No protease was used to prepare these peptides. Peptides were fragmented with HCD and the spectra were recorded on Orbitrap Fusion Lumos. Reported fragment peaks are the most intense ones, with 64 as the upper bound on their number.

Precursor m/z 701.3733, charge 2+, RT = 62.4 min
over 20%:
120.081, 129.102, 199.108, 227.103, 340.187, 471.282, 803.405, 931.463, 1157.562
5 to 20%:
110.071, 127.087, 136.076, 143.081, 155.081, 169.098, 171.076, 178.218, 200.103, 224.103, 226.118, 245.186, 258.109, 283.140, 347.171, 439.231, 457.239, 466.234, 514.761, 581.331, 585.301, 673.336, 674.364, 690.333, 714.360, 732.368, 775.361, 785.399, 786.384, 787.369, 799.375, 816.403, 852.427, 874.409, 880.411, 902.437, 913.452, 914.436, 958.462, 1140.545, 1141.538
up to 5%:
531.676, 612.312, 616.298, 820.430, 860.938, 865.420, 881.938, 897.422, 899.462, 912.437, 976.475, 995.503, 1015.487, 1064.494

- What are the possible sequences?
  AGEKAQFAQPEIL
Probability correct: 0.99

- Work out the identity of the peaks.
  931.463 -> b9; 227.103 -> int PE; 471.282 -> y4; 1157.562 -> b11; 340.187 -> int PEI; 803.405 -> b8; 120.081 -> F immonium; 199.108 -> int PE-CO; 732.368 -> b7; 914.436 -> b9-NH3; 245.186 -> y2; 585.301 -> b6; 913.452 -> b9-H2O; 226.118 -> int QP; 581.331 -> y5-H2O; 785.399 -> b8-H2O; 200.103 -> int AQ; 514.761 -> b10++; 347.171 -> int AQF; 714.360 -> b7-H2O; 439.231 -> b5-H2O; 1140.545 -> b11-NH3; 258.109 -> b3; 786.384 -> b8-NH3; 457.239 -> b5; 466.234 -> b9++

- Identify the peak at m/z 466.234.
  You are looking at b9++ at m/z 466.234, which corresponds to the first 9 residues (AGEKAQFAQ), charge 2+.

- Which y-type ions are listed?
  y2 and y4.

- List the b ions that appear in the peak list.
  b3, b5, b6, b7, b8, b9, b10 and b11.

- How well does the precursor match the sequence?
  Error +1.5 ppm vs. calculated m/z 701.3723.